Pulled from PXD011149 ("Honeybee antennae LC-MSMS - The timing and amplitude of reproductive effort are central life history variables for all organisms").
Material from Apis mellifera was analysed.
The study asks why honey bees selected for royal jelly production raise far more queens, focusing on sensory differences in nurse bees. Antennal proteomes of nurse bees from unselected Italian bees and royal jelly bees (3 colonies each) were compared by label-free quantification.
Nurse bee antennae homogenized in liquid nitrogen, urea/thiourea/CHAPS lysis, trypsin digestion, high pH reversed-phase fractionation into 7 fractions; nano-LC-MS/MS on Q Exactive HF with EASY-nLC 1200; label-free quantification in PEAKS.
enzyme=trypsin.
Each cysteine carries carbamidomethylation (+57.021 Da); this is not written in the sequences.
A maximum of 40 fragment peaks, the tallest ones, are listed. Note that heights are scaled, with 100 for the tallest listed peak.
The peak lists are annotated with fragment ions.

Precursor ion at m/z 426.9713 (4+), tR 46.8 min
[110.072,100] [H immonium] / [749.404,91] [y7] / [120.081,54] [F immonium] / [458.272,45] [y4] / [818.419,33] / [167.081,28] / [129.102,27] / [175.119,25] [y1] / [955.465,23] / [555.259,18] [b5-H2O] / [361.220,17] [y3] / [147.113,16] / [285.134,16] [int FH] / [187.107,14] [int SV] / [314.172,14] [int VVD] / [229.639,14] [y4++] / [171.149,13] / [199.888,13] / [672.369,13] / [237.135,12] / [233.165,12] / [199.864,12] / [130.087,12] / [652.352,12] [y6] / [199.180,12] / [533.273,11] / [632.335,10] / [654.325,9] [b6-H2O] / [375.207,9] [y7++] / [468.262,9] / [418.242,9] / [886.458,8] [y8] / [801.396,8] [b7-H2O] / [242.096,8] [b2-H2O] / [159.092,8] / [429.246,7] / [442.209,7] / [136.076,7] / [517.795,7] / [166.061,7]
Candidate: QMVVDVFHPGHPSVR
Match confidence: 0.90
Modifications: none
Precursor mass error: -0.3 ppm
Intensity explained: 60%
Protein's organism: Apis mellifera
Observed mass: 1703.856 Da
Order not shown by the fragments: Q1-F7, G10-H11, S13-V14